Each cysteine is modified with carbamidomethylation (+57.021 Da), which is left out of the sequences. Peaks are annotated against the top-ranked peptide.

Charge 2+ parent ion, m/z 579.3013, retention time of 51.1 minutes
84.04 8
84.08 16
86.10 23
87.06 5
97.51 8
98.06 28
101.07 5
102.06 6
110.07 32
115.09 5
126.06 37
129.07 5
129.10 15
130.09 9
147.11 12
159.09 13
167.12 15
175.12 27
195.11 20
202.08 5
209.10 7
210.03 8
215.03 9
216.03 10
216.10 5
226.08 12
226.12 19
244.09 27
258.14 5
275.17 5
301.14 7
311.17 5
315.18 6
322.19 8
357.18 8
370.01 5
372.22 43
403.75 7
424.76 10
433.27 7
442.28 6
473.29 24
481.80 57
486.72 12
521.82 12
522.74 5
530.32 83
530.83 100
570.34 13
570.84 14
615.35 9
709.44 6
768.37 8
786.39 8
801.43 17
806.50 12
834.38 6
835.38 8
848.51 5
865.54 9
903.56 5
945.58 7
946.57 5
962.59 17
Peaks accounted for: {"372.22": "y3+", "244.09": "b2+", "86.10": "imm. L/I", "801.43": "y6+", "84.08": "imm. K-NH3", "129.10": "y1-H2O+", "159.09": "imm. W", "226.08": "b2-H2O+", "147.11": "y1+", "130.09": "y1-NH3+", "615.35": "y5+", "84.04": "imm. E-H2O", "768.37": "b6-H2O+", "357.18": "b3+", "786.39": "b6+", "102.06": "a1+", "101.07": "imm. Q", "87.06": "imm. N", "275.17": "y2+", "258.14": "y2-NH3+", "216.10": "a2+"}
Peptide call: ENIWKDPQK
Posterior probability: 0.99
Elemental formula: C52H80N14O16
Share of listed intensity explained: 27%
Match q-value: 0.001
Neutral mass: 1156.588 Da
Stretches of unproven order: E1-N2, K5-D6

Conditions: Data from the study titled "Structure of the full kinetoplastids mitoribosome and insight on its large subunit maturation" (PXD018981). The study covers Leishmania tarentolae and Trypanosoma cruzi cruzi. Cleaved with trypsin. The instrument was Q Exactive.